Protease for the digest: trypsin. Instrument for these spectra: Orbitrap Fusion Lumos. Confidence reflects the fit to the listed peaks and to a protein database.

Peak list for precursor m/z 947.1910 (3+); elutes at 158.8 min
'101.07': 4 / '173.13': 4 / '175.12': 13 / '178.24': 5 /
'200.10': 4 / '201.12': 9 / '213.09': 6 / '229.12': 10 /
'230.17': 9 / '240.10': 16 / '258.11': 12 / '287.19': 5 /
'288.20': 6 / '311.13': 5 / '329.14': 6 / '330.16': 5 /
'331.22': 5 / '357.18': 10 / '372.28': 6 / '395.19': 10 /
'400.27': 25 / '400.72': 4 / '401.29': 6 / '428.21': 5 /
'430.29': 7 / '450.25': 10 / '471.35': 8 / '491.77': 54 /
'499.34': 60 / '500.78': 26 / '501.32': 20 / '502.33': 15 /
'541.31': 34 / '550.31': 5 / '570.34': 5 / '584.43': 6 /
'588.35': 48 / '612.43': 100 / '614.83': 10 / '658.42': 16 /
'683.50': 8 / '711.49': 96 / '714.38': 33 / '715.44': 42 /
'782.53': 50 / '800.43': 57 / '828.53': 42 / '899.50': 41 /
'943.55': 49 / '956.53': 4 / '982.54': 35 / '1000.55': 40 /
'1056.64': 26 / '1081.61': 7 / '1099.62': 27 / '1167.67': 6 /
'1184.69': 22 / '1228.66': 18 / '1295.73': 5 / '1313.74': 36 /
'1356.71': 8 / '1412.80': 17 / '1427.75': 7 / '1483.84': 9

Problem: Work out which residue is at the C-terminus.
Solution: R, that is, arginine.

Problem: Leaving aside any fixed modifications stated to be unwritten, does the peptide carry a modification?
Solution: Yes. Modification(s): a TMT 6/10/11-plex tag on the N-terminus.

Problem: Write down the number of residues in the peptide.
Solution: 25 residues in total.

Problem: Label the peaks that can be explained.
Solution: y1 = 175.12; y2 = 288.20; y3 = 401.29; y4 = 502.33; y6 = 658.42; y7 = 715.44; y8 = 828.53; y9 = 943.55; y10 = 1056.64; y11 = 1184.69; y12 = 1313.74; y13 = 1412.80; y14 = 1483.84; b1 = 331.22; b2 = 430.29; b3 = 501.32; b4 = 588.35; b6 = 800.43; b7 = 899.50; b8 = 1000.55; b9 = 1099.62; b10 = 1228.66; b11 = 1356.71; b12 = 1427.75; y11-NH3 = 1167.67; y12-H2O = 1295.73; b4-H2O = 570.34; b8-H2O = 982.54; b9-H2O = 1081.61; internal VT-CO = 173.13; internal QA = 200.10; internal VT = 201.12; internal PD = 213.09; internal VE = 229.12; internal EQ-H2O = 240.10; internal EQ = 258.11; internal EQA-H2O = 311.13; internal EQA = 329.14; internal TVE = 330.16; internal VEQ = 357.18; internal VEQA = 428.21; immonium Q = 101.07; intact tag = 230.17

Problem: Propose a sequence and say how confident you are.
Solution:
  (+229.16)-TVASPDVTVEQAVEQIDIGGVTLLR: confident

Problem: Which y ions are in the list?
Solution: y1, y2, y3, y4, y6, y7, y8, y9, y10, y11, y12, y13 and y14.